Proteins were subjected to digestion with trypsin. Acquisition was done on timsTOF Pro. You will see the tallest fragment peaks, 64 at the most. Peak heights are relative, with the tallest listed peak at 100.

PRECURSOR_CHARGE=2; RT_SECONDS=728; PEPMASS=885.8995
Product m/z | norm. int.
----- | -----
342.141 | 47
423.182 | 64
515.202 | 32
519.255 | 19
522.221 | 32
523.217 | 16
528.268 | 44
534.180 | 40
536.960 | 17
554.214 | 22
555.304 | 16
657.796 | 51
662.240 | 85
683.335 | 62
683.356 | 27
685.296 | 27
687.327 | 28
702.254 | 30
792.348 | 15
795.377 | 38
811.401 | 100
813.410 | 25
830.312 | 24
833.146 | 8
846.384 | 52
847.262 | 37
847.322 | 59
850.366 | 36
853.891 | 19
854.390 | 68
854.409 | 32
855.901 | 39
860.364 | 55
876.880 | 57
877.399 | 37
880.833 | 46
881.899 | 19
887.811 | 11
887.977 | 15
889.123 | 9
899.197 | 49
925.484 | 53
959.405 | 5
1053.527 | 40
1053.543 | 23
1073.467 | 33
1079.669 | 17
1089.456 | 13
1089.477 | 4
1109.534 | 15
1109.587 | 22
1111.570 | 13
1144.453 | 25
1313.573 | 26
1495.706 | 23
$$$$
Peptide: M(+15.99)QEEQGQLQEELHR (very likely, 90%)
Calculated mass: 1769.8003 Da | Precursor error: -8.9 ppm | Share of listed intensity explained: 19% | Bonds covered: 5 of 13 | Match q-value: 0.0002 | Neutral mass: 1769.784 Da | Residues the ladder does not order: M1-Q2, G6-Q7, Q9-R14
Fragment ions:
y6+	811.401
y12+	1495.706
b4+	534.180
b5+ +Q	662.240
b7+ +GQ	847.322
prec-NH3++	877.399